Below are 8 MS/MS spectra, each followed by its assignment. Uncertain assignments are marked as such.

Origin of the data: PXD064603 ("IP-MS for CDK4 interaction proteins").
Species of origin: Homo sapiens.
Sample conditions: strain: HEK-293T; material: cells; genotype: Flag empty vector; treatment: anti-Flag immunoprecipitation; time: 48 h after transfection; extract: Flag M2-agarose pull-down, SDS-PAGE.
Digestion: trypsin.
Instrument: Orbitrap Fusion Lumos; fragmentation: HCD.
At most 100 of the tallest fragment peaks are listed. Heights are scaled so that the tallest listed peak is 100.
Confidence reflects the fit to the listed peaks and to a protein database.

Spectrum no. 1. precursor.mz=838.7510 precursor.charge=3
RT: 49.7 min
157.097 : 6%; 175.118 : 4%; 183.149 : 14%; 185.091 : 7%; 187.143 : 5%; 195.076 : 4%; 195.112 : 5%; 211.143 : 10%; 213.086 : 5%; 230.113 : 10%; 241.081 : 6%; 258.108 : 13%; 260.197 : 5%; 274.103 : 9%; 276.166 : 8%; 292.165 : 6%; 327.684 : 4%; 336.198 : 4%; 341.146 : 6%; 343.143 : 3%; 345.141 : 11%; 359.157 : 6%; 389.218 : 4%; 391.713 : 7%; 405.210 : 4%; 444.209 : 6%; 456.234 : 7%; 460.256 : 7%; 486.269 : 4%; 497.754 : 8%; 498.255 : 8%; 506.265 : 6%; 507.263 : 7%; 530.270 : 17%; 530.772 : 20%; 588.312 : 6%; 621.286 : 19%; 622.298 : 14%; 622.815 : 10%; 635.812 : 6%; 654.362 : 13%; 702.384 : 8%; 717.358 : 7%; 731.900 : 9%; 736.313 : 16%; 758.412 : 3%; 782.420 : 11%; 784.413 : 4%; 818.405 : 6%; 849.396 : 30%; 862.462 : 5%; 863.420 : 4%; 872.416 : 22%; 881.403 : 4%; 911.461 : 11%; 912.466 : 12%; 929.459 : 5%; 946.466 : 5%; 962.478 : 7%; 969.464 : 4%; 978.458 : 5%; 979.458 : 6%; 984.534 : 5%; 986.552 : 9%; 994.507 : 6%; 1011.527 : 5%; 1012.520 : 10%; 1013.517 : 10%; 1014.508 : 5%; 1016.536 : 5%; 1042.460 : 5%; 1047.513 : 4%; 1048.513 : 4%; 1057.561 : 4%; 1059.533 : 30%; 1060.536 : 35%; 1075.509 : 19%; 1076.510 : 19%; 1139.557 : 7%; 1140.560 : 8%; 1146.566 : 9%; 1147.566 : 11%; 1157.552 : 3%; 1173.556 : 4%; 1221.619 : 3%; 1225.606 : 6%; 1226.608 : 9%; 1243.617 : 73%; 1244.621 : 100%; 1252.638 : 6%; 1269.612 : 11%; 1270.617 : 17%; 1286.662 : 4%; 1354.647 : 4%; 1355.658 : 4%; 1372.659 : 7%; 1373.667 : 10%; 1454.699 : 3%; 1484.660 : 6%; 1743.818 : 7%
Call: SDAAVLTIPAC[+71.0371]DFQATHPVMDLK (0.35); or other (0.65)
Matched peaks: y2 = 260.197, b3 = 274.103, b4 = 345.141, b5 = 444.209, y9-NH3++ = 497.754, y9-NH3++ M+1 = 498.255, y4 = 506.265, y5-NH3 = 588.312, y6 = 702.384, y15++ = 872.416, y9-NH3 = 994.507, y9 = 1011.527, y11 = 1286.662, y15 = 1743.818

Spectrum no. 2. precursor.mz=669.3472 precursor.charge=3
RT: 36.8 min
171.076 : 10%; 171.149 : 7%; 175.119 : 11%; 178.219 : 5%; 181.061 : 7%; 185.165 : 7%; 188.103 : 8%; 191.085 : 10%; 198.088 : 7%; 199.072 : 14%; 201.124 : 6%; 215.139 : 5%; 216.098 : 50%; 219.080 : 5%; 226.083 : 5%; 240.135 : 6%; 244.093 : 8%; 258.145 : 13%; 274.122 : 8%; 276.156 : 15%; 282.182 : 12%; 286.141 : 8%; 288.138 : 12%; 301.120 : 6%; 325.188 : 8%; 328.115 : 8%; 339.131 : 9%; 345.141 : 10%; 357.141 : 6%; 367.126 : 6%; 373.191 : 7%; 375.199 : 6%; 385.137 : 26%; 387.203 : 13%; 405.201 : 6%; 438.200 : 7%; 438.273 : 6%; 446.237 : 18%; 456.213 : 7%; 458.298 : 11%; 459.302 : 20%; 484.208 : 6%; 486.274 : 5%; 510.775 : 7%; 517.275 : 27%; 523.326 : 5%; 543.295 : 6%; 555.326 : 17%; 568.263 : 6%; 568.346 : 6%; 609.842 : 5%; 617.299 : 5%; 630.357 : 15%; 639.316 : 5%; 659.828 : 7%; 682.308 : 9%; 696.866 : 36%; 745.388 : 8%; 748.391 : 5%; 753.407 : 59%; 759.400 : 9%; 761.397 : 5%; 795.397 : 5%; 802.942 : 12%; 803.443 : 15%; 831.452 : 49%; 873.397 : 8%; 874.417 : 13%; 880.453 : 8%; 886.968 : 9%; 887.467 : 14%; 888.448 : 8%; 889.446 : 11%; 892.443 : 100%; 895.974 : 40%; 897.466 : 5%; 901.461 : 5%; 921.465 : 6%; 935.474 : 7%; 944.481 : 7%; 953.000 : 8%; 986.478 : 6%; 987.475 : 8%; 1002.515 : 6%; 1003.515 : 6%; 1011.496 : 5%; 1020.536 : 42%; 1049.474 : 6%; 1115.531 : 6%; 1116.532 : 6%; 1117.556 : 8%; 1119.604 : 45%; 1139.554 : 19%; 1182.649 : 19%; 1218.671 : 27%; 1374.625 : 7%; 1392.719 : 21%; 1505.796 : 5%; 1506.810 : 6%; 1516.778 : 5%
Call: TNEGVLC[+71.0371]VVKPLNYEEK (0.90)
Matched peaks: a2 = 188.103, b2-H2O = 198.088, b2-NH3 = 199.072, b2 = 216.098, int NE-H2O = 226.083, int NE = 244.093, y2-H2O = 258.145, int C[+71.0371]V = 274.122, y2 = 276.156, int EGV = 286.141, int LC[+71.0371] = 288.138, int PLN = 325.188, b3-NH3 = 328.115, b3 = 345.141, int C[+71.0371]VV = 373.191, b4-NH3 = 385.137, y3 = 405.201, b5-NH3 = 484.208, int VLC[+71.0371]V = 486.274, y8++ = 510.775, y4 = 568.263, y10++ = 609.842, int PLNYE = 617.299, y5 = 682.308, y11++ = 696.866, y12++ = 753.407, y6 = 795.397, y13++ = 802.942, y13++ M+1 = 803.443, y14++ = 831.452, y15-H2O++ = 886.968, y15-NH3++ = 887.467, y7 = 892.443, y15++ = 895.974, b16-H2O++ = 921.465, y16-NH3++ = 944.481, y16++ = 953.000, y8-NH3 = 1003.515, y8 = 1020.536, y9 = 1119.604, y10 = 1218.671, y11 = 1392.719, y12 = 1505.796, y12 M+1 = 1506.810

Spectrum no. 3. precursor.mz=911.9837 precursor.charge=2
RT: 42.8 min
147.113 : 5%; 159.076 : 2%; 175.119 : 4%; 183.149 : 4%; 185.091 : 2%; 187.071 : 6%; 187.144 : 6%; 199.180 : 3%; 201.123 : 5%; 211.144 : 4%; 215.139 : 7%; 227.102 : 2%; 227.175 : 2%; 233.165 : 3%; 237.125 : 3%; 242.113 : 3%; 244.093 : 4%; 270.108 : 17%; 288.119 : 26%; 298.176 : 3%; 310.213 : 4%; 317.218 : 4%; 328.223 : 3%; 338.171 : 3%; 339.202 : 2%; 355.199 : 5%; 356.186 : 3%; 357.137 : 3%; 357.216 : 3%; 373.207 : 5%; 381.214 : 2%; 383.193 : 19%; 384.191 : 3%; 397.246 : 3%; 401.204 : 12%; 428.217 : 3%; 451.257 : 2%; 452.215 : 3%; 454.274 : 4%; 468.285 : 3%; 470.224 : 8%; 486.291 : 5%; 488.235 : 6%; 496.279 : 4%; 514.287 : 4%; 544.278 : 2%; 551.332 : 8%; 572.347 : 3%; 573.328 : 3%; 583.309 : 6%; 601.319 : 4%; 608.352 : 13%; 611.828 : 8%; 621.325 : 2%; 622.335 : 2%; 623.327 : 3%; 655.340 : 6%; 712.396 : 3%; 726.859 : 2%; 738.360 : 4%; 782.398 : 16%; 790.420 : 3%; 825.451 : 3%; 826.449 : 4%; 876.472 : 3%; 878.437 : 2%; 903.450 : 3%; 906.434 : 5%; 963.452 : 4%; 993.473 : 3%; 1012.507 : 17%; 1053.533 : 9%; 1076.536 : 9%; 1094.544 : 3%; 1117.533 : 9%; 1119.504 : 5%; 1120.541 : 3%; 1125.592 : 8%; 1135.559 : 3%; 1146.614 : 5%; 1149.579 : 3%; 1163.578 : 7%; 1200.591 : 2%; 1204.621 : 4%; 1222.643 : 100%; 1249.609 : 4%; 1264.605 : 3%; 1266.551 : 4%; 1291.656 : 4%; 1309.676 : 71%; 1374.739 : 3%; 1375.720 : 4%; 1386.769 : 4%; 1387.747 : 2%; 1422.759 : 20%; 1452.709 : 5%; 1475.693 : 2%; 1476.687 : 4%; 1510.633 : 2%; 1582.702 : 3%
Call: GETLLSPLVMC[+71.0371]GPHGLK (0.75); or other (0.25)
Matched peaks: y1 = 147.113, a2 = 159.076, int PL-CO = 183.149, int SP = 185.091, b2 = 187.071, int TL-CO = 187.144, int LL-CO = 199.180, int LS = 201.123, int PL = 211.144, int TL = 215.139, int LL = 227.175, b3-H2O = 270.108, b3 = 288.119, int LSP = 298.176, int PLV = 310.213, y3 = 317.218, int TLL = 328.223, a4 = 373.207, b4-H2O = 383.193, int SPLV = 397.246, b4 = 401.204, y4 = 454.274, a5 = 486.291, b5-H2O = 496.279, b5 = 514.287, y5 = 551.332, a6 = 573.328, b6-H2O = 583.309, b6 = 601.319, y6 = 608.352, y11++ = 611.828, y12++ = 655.340, y7 = 782.398, y9 = 1012.507, y10 = 1125.592, y11 = 1222.643, y12-H2O = 1291.656, y12 = 1309.676, y13 = 1422.759

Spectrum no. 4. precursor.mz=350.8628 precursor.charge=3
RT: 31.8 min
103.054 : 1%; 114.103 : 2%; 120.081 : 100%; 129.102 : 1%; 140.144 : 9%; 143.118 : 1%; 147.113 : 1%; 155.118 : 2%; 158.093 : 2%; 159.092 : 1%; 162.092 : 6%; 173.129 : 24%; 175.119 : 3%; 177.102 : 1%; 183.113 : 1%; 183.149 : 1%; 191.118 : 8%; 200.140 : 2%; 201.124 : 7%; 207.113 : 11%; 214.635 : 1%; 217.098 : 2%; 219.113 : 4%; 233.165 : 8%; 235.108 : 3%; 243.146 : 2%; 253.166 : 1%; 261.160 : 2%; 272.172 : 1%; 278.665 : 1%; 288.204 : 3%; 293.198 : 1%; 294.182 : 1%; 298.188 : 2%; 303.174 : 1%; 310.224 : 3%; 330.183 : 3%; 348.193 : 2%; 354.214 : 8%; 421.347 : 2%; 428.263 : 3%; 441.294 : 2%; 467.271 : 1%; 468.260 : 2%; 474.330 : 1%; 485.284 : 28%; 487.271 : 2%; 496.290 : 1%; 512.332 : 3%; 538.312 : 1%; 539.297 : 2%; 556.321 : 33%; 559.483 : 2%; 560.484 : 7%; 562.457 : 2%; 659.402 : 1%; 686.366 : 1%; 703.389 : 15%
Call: unknown

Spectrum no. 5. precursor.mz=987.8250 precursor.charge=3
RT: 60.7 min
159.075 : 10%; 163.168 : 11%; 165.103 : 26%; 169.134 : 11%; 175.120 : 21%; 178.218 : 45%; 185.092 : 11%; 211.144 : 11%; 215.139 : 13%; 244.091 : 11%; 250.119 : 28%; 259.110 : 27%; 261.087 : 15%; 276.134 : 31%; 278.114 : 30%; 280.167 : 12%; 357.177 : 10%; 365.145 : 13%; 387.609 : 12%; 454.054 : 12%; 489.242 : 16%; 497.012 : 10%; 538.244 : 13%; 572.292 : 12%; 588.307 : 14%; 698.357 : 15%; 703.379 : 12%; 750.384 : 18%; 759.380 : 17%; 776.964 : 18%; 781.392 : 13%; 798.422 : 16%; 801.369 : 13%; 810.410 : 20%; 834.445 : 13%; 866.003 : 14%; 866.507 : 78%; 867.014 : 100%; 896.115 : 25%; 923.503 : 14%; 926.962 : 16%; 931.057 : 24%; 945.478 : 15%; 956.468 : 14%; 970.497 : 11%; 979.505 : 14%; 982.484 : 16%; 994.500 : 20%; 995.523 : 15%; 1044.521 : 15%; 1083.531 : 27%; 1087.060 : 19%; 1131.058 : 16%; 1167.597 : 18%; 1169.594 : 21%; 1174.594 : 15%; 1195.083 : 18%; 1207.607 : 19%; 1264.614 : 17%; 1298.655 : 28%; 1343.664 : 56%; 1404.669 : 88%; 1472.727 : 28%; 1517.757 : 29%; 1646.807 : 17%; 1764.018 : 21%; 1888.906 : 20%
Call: FQPSLGAC[+71.0371]VVELELPSHWFSQASTTR (0.40); or other (0.60)
Matched peaks: y1 = 175.120, b2-NH3 = 259.110, b2 = 276.134, y7 = 750.384, y13++ = 759.380, y24+++ = 896.115, b9-H2O = 956.468, y17++ = 994.500, y9 = 1083.531, y19++ = 1131.058, y21++ = 1195.083, b12-NH3 = 1298.655, b24++ = 1343.664, y12 = 1404.669, y13 = 1517.757, y14 = 1646.807, y16 = 1888.906

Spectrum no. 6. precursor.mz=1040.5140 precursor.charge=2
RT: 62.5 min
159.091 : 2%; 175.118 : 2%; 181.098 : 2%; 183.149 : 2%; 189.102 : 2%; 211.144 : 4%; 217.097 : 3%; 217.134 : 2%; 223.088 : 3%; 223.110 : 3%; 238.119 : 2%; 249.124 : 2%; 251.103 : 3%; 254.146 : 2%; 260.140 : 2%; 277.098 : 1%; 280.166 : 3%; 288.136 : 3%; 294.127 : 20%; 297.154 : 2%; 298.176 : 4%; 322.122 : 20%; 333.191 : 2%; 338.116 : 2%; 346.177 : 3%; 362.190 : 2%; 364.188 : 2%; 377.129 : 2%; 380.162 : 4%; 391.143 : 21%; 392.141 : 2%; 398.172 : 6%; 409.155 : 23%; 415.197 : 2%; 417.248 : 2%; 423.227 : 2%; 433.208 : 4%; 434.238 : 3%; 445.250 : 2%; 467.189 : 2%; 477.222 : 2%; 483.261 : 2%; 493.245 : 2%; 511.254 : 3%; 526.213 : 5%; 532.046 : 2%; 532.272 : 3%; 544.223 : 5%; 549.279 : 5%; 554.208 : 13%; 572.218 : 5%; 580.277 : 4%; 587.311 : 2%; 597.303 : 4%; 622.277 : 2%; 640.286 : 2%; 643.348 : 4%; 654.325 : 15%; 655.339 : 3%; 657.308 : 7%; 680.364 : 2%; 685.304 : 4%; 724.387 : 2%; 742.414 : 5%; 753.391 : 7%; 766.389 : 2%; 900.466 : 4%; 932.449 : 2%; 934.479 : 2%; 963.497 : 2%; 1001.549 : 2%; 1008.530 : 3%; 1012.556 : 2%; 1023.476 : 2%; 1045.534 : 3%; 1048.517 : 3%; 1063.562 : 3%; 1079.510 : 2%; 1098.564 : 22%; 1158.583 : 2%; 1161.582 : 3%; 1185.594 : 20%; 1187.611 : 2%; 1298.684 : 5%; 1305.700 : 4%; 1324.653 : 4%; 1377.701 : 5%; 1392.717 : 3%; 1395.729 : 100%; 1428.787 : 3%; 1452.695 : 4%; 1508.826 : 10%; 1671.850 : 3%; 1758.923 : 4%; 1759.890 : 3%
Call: C[+71.0371]FSYLPISPTFVGYTWK (0.75); or other (0.25)
Matched peaks: immonium W = 159.091, int LP-CO = 183.149, int LP = 211.144, int SY-CO = 223.110, int TF = 249.124, int SY = 251.103, int TW-CO = 260.140, int PIS-H2O = 280.166, int TW = 288.136, a2 = 294.127, int PIS = 298.176, b2 = 322.122, y2 = 333.191, int PTF = 346.177, int SYL = 364.188, int FSY-H2O = 380.162, b3-H2O = 391.143, int FSY = 398.172, b3 = 409.155, int SPTF = 433.208, y3 = 434.238, int FSYL = 511.254, a4 = 544.223, b4-H2O = 554.208, b4 = 572.218, y4-NH3 = 580.277, y4 = 597.303, int PISPTF = 643.348, y5 = 654.325, a5 = 657.308, b5 = 685.304, y6 = 753.391, y7 = 900.466, b9 = 1079.510, y9 = 1098.564, y10 = 1185.594, y11 = 1298.684, y12-H2O = 1377.701, y12 = 1395.729, y13 = 1508.826, y14 = 1671.850, y15 = 1758.923

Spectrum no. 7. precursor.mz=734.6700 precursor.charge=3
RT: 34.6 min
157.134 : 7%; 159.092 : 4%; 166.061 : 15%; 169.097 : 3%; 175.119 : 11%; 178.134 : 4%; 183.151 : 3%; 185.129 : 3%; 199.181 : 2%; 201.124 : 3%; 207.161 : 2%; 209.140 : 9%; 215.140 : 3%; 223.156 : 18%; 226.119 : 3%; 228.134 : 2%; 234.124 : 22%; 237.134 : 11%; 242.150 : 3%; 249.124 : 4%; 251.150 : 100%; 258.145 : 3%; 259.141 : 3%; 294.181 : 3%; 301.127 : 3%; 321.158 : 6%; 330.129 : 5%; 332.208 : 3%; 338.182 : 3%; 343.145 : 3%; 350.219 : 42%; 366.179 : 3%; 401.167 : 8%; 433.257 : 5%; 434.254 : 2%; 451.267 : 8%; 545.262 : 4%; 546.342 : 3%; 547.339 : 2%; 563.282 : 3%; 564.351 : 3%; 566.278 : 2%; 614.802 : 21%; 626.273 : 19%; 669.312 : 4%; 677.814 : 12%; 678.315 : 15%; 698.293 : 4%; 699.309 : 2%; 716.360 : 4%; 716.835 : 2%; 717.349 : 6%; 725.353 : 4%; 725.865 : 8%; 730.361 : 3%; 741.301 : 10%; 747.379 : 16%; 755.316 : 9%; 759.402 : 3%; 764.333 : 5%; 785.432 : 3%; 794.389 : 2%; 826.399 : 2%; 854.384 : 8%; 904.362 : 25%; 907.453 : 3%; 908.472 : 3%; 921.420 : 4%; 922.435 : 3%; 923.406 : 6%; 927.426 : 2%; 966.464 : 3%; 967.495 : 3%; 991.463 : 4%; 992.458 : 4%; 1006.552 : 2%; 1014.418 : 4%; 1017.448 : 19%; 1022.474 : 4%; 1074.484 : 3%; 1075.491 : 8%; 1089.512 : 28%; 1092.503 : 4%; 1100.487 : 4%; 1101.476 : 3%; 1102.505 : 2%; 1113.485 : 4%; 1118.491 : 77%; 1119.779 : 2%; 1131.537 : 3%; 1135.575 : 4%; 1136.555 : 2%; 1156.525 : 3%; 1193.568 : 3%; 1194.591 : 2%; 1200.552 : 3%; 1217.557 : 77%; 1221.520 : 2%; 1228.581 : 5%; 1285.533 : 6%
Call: HYYYAGVC[+57.0215]VPAC[+71.0371]PPNTYR (0.40); or other (0.60)
Matched peaks: y1 = 175.119, b2 = 301.127, y2-NH3 = 321.158, y2 = 338.182, y9++ = 545.262, b5 = 698.293, y6 = 747.379, b6 = 755.316, b7 = 854.384, y7 = 921.420, y8 = 992.458, b8 = 1014.418, y9 = 1089.512, b9 = 1113.485

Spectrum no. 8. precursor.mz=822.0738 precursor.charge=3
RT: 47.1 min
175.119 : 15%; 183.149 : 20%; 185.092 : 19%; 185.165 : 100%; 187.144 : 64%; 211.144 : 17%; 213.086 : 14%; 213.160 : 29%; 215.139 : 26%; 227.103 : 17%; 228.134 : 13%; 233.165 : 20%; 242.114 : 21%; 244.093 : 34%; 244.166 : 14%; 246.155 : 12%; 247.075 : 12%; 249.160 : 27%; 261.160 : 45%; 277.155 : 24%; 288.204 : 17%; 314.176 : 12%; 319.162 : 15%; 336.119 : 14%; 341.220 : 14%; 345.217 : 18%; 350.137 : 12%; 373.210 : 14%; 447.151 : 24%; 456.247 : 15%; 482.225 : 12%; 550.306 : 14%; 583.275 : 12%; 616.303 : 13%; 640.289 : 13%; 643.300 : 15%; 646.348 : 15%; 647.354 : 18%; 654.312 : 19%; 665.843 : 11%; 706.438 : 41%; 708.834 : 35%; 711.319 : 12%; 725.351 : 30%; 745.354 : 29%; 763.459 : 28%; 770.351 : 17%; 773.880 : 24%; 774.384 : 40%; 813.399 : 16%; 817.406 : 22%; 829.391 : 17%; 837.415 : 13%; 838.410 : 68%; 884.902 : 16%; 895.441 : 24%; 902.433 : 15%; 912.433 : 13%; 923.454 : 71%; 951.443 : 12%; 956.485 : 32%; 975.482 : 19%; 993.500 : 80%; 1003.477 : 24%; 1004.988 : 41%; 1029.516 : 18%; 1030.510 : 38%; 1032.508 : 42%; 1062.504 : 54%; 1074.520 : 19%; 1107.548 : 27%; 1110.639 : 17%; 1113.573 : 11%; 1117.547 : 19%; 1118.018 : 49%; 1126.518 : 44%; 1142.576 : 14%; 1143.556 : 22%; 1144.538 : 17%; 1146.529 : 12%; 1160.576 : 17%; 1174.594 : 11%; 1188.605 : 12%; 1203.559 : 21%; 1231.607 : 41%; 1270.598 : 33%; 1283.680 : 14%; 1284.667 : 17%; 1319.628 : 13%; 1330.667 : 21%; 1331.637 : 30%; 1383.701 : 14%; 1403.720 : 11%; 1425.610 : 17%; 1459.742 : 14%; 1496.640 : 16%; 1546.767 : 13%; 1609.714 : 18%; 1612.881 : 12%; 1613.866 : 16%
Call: LVQDYGLESEVAQH[+57.0215]LAATYGDK (0.65); or other (0.35)
Matched peaks: a2 = 185.165, b2 = 213.160, y3 = 319.162, int DYG = 336.119, b3 = 341.220, b4 = 456.247, y4 = 482.225, y5 = 583.275, y11++ = 616.303, y6 = 654.312, y12++ = 665.843, y7 = 725.351, y14++ = 773.880, y14++ M+1 = 774.384, y15-H2O++ = 829.391, y15++ = 838.410, y17++ = 923.454, y18++ = 1004.988, y9 = 1032.508, y19++ = 1062.504, y20-NH3++ = 1118.018, y20++ = 1126.518, y10-H2O = 1142.576, y10-NH3 = 1143.556, y10 = 1160.576, y11 = 1231.607, y12 = 1330.667, y13 = 1459.742, y14 = 1546.767